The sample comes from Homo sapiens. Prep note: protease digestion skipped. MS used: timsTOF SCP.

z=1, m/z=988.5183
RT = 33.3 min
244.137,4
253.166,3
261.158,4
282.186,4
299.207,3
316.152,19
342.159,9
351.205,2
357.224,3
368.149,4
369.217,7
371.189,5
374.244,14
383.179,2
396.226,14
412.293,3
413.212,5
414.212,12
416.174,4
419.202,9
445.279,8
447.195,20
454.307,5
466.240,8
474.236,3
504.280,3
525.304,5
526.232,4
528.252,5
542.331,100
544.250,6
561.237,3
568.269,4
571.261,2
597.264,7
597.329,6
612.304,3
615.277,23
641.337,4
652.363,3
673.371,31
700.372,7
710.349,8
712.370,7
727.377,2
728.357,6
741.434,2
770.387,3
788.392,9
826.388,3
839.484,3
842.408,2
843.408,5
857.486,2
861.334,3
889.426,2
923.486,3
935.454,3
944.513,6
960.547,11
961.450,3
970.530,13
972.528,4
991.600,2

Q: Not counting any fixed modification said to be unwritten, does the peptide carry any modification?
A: No, none to report.

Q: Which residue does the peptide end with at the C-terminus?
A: Lysine (K).

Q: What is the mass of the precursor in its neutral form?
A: With 1.00728 as the proton mass, (m/z − 1.00728) × 1 = 987.511 Da.

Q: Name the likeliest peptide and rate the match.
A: {"SIDMPAINK": "99%"}

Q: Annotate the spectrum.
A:
* 542.331 = y5
* 673.371 = y6
* 615.277 = b6
* 447.195 = b4
* 316.152 = b3
* 374.244 = y3
* 396.226 = internal PAIN
* 970.530 = parent-H2O
* 419.202 = a4
* 788.392 = y7
* 710.349 = b7-H2O
* 445.279 = y4
* 700.372 = a7
* 597.264 = b6-H2O
* 728.357 = b7
* 544.250 = b5
* 525.304 = y5-NH3
* 282.186 = internal PAI
* 261.158 = y2
* 526.232 = b5-H2O
* 770.387 = y7-H2O
* 842.408 = b8